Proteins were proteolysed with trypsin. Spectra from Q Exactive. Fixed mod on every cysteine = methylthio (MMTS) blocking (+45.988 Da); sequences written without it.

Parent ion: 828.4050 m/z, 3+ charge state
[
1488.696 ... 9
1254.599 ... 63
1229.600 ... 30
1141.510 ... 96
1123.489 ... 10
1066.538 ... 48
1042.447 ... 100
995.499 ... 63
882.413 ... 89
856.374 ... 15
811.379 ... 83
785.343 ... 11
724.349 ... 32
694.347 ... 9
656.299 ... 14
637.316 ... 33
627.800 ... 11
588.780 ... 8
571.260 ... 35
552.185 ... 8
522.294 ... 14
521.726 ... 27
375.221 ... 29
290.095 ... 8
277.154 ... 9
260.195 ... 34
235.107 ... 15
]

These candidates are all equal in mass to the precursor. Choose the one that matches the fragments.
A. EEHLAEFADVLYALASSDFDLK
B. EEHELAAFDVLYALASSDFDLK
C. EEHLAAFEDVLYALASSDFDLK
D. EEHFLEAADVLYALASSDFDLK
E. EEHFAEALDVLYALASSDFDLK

Answer: D
Match counts for b and y ions: 18 for A, 17 for B, 17 for C, 20 for D and 17 for E.

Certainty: 0.99
Explained peaks: [(260.195, "y2"), (375.221, "y3"), (522.294, "y4"), (637.316, "y5"), (724.349, "y6"), (811.379, "y7"), (882.413, "y8"), (995.499, "y9"), (1066.538, "y10"), (1229.600, "y11"), (656.299, "b5"), (785.343, "b6"), (856.374, "b7"), (1042.447, "b9"), (521.726, "b9^2"), (1141.510, "b10"), (571.260, "b10^2"), (1254.599, "b11"), (627.800, "b11^2"), (1488.696, "b13"), (1123.489, "b10-H2O"), (235.107, "internal YA"), (277.154, "internal LY"), (290.095, "internal SSD")]